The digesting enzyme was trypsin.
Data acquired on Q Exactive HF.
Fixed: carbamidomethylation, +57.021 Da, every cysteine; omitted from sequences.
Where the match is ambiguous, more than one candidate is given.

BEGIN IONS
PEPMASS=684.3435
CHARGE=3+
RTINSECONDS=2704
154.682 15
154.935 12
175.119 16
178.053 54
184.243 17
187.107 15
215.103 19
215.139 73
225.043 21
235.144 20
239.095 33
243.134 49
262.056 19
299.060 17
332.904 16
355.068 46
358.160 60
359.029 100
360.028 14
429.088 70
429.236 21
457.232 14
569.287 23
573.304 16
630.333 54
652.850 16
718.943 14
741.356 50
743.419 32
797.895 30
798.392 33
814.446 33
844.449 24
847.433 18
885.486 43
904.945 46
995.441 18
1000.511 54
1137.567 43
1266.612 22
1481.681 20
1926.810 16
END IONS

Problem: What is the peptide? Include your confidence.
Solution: IEDVISQEHDAALGNGGLGR 0.99

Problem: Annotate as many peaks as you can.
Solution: 175.119 = y1, 187.107 = DV-CO internal, 215.103 = DV internal, 215.139 = a2, 243.134 = b2, 358.160 = b3, 429.236 = a4, 457.232 = b4, 569.287 = y12^2+, 573.304 = y6, 630.333 = y7, 741.356 = y15^2+, 743.419 = y8, 797.895 = y16^2+, 798.392 = y16^2+ isotope, 814.446 = y9, 847.433 = y17^2+, 885.486 = y10, 904.945 = y18^2+, 1000.511 = y11, 1137.567 = y12, 1266.612 = y13, 1481.681 = y15

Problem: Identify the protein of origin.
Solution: Alpha-1,4 glucan phosphorylase (ASPBRDRAFT_671154, A0A1L9UPZ3), residues 167 to 186.

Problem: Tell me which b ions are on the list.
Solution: b2, b3 and b4.

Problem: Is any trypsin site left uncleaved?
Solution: Missed sites: 0.